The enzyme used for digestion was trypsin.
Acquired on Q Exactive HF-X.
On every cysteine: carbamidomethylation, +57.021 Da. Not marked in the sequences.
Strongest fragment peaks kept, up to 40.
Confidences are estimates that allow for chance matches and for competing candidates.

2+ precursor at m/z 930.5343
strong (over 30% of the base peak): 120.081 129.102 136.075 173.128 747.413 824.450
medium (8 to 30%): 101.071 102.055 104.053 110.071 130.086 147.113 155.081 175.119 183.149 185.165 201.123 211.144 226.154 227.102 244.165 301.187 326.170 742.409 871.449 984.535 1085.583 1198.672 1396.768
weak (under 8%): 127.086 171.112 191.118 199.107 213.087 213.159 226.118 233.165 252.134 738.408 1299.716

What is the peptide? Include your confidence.
VIPGPPTLTLEPEELVR
Certainty: probable, 90%
Next best: nothing close

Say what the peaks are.
| m/z | ion |
|---|---|
| 102.055 | imm E |
| 175.119 | y1 |
| 185.165 | a2 |
| 213.159 | b2 |
| 252.134 | int(PGP) |
| 738.408 | y13-18^2+ |
| 742.409 | y6 |
| 747.413 | y13^2+ |
| 824.450 | y15^2+ |
| 871.449 | y7 |
| 984.535 | y8 |
| 1085.583 | y9 |
| 1198.672 | y10 |
| 1299.716 | y11 |
| 1396.768 | y12 |

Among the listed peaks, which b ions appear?
b2.

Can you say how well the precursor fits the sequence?
The theoretical m/z is 930.5275, which gives an error of +7.3 ppm.

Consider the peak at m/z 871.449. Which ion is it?
The signal at m/z 871.449 corresponds to y7, namely the last 7 residues (EPEELVR), charge 1+.

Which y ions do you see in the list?
y1, y6, y7, y8, y9, y10, y11, y12, y13 and y15.